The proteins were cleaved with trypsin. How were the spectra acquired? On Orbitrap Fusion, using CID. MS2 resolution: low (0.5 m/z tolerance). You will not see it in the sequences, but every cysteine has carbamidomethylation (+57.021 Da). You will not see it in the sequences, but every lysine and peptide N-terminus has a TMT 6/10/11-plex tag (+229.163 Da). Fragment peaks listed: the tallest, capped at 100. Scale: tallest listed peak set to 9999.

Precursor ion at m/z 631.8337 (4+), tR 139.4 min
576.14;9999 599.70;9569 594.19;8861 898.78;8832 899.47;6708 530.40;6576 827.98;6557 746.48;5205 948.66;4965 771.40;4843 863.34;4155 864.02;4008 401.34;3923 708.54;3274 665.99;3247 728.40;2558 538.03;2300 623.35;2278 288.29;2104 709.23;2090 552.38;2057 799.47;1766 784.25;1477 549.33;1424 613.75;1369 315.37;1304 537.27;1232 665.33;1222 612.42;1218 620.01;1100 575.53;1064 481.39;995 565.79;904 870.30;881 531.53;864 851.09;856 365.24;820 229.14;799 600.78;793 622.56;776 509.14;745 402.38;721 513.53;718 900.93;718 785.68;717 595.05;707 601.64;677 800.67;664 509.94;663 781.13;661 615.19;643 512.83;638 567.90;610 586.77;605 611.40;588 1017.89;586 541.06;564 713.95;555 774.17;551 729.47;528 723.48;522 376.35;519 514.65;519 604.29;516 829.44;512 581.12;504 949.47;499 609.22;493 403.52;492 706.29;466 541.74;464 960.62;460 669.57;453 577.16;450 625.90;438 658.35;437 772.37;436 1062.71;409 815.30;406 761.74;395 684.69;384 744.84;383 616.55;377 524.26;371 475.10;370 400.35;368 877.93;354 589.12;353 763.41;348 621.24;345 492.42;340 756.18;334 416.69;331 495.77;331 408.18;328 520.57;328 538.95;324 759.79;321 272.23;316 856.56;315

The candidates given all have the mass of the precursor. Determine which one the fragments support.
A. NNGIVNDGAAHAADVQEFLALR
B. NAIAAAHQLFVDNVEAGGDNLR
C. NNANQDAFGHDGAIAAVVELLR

C fits best. The b and y ions that match come to 8 for A, 7 for B and 19 for C.

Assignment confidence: 0.99
Peak labels:
b16^2	898.78
y4	530.40
b14^2	827.98
b17^2	948.66
b5 or b13^2	771.40
b15^2	863.34
y3	401.34
y19^3	665.99
y6	728.40
y2	288.29
y7	799.47
y12^2	613.75
y5^2	315.37
y5-NH3	612.42
y4 iso1	531.53
y3 iso1	402.38
y7 iso1	800.67
y5-H2O	611.40
y6 iso1	729.47